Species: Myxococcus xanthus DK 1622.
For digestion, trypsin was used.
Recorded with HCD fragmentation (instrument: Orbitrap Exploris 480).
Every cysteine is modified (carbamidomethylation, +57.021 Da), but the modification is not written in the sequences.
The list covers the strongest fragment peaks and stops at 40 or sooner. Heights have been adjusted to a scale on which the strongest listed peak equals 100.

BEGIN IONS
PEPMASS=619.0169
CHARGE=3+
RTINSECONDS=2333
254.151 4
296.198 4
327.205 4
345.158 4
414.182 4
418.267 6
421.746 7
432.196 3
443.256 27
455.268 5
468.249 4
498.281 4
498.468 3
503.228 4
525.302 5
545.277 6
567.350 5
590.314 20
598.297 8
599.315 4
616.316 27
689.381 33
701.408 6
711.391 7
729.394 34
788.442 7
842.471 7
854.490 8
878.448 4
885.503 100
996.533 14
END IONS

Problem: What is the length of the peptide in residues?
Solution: 18 residues long.

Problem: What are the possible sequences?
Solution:
#1 LACVTALLQPVVGDLSAK (prob. 99%)

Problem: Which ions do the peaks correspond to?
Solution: 296.198 (int PVV), 345.158 (b3), 418.267 (y4), 443.256 (y9 2+), 498.281 (y10-H2O 2+), 545.277 (b5), 590.314 (y6), 598.297 (b6-H2O), 616.316 (b6), 689.381 (y7), 711.391 (b7-H2O), 729.394 (b7), 788.442 (y8), 842.471 (b8), 885.503 (y9), 996.533 (y10-NH3)

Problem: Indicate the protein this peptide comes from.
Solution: Cytochrome d ubiquinol oxidase, subunit I (cydA, Q1CX46), residues 222 to 239.

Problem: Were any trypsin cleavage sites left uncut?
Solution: No site was missed.

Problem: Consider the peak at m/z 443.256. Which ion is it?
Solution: Peak at m/z 443.256, assigned y9 2+: the last 9 residues (PVVGDLSAK), charge 2+.

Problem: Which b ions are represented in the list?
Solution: b3, b5, b6, b7 and b8.